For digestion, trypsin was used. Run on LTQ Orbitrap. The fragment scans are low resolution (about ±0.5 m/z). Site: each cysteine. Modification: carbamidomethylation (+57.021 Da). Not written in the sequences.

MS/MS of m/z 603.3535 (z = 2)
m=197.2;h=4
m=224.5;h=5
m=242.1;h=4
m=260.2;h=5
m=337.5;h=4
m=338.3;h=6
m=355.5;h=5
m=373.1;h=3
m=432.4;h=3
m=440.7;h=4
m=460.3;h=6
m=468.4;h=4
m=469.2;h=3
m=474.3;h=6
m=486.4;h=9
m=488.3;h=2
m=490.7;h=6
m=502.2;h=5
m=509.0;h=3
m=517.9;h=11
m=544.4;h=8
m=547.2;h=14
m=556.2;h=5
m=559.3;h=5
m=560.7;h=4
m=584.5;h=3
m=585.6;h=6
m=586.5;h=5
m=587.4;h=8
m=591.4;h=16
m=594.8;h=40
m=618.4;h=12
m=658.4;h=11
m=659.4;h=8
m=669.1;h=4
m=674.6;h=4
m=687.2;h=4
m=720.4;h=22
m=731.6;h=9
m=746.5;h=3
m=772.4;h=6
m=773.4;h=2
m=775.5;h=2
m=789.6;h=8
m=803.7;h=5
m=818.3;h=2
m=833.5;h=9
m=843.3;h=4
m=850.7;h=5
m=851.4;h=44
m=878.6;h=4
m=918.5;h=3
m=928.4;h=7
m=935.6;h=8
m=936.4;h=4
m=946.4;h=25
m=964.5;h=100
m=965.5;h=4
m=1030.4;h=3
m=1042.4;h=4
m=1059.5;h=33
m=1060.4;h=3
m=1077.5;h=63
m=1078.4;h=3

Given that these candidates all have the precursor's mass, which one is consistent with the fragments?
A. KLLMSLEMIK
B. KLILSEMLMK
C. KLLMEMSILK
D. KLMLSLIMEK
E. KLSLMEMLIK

Select C (KLLMEMSILK).

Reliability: secure
Peak assignments: y(2) 260.2 | b(3)-NH3 338.3 | y(4) 460.3 | b(4)-H2O 468.4 | b(4) 486.4 | a(5) 587.4 | y(5) 591.4 | precursor-H2O 2+ 594.8 | y(6) 720.4 | b(6) 746.5 | b(7) 833.5 | y(7) 851.4 | a(8) 918.5 | b(8) 946.4 | y(8) 964.5 | y(8) isotope 965.5 | b(9) 1059.5 | b(9) isotope 1060.4 | y(9) 1077.5 | y(9) isotope 1078.4